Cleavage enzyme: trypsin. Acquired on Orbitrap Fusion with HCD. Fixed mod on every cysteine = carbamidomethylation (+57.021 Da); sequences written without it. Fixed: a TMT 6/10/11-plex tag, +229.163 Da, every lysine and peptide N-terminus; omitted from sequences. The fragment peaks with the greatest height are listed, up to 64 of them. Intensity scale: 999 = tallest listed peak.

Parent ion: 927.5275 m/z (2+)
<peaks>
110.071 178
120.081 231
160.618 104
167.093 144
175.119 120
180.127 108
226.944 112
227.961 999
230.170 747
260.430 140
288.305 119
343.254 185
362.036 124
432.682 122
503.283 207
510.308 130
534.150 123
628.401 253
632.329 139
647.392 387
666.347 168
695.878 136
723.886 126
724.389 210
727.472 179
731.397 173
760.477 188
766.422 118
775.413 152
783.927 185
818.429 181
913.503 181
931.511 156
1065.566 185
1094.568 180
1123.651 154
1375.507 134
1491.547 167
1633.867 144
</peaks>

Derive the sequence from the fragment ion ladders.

The precursor sits at m/z 927.5275 with charge 2+, so the neutral mass is 1853.040 Da.

Stepping through the y ions from the C-terminus, beginning from water plus a proton (19.018):
y? 647.392: +628.374 = a gap, not read here
y? 760.477: +113.085 = L/I
y? 1123.651: +363.174 = a gap, not read here
Mass difference, last y ion to MH+: 730.40 = a gap, not read here

b fragments, read from the N-terminus, starting with one proton (1.007):
b1 343.254: +342.247 = L/I with the terminal +229.16
b2 503.283: +160.029 = C(+57.02)
b3 632.329: +129.046 = E
b4 731.397: +99.068 = V
b5 818.429: +87.032 = S
b6 931.511: +113.082 = L/I
b7 1094.568: +163.057 = Y

Sequence with mass gaps: LCEVSLYL[gap 628.374]. Read L as L or I.

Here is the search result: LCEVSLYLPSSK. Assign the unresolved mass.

PSSK[TMT6plex] weighs 628.375, for the gap of 628.374.
Calculated mass 1853.037 Da; observed 1853.040 Da.

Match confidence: 0.99
Peak labels: 230.17: intact tag, 343.25: b1, 503.28: b2, 510.31: y7-NH3^2, 632.33: b3, 647.39: y4, 731.40: b4, 760.48: y5, 818.43: b5, 913.50: b6-H2O, 931.51: b6, 1094.57: b7, 1123.65: y8